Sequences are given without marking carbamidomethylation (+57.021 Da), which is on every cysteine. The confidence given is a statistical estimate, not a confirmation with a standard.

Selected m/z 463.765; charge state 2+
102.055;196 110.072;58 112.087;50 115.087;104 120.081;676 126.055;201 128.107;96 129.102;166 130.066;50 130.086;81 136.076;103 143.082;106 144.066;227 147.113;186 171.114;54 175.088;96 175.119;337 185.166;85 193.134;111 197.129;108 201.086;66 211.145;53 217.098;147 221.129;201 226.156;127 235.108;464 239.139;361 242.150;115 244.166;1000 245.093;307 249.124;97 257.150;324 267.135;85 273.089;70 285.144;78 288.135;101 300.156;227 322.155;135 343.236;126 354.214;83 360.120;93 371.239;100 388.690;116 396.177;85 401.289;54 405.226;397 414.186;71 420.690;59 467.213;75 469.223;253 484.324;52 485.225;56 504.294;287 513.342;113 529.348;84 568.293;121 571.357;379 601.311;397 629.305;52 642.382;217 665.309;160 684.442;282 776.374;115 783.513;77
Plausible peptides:
* [Acetyl]-ELEAVVPK - 70%
Measured neutral mass: 925.515 Da
Peak labels:
102.055;196[Imm-E] 110.072;58[unassigned] 112.087;50[unassigned] 115.087;104[unassigned] 120.081;676[unassigned] 126.055;201[unassigned] 128.107;96[unassigned] 129.102;166[y1-H2O] 130.066;50[unassigned] 130.086;81[y1-NH3] 136.076;103[unassigned] 143.082;106[unassigned] 144.066;227[a1] 147.113;186[y1] 171.114;54[unassigned] 175.088;96[unassigned] 175.119;337[unassigned] 185.166;85[unassigned] 193.134;111[unassigned] 197.129;108[unassigned] 201.086;66[unassigned] 211.145;53[unassigned] 217.098;147[unassigned] 221.129;201[unassigned] 226.156;127[y2-H2O] 235.108;464[unassigned] 239.139;361[unassigned] 242.150;115[unassigned] 244.166;1000[y2] 245.093;307[unassigned] 249.124;97[unassigned] 257.150;324[a2] 267.135;85[b2-H2O] 273.089;70[unassigned] 285.144;78[b2] 288.135;101[unassigned] 300.156;227[EAV internal] 322.155;135[unassigned] 343.236;126[y3] 354.214;83[unassigned] 360.120;93[unassigned] 371.239;100[unassigned] 388.690;116[unassigned] 396.177;85[b3-H2O] 401.289;54[unassigned] 405.226;397[unassigned] 414.186;71[b3] 420.690;59[unassigned] 467.213;75[b4-H2O] 469.223;253[unassigned] 484.324;52[unassigned] 485.225;56[b4] 504.294;287[unassigned] 513.342;113[y5] 529.348;84[unassigned] 568.293;121[unassigned] 571.357;379[unassigned] 601.311;397[unassigned] 629.305;52[unassigned] 642.382;217[y6] 665.309;160[unassigned] 684.442;282[unassigned] 776.374;115[unassigned] 783.513;77[unassigned]

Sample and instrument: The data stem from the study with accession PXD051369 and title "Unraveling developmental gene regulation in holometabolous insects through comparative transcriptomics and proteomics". The sample was taken from Bombyx mori. Conditions of this sample: material: whole animal; time: pupa, day 3 post-pupation; stage: pupa. The digesting enzyme was trypsin. The fragmentation method was HCD, and the measurements were made on Orbitrap Exploris 480.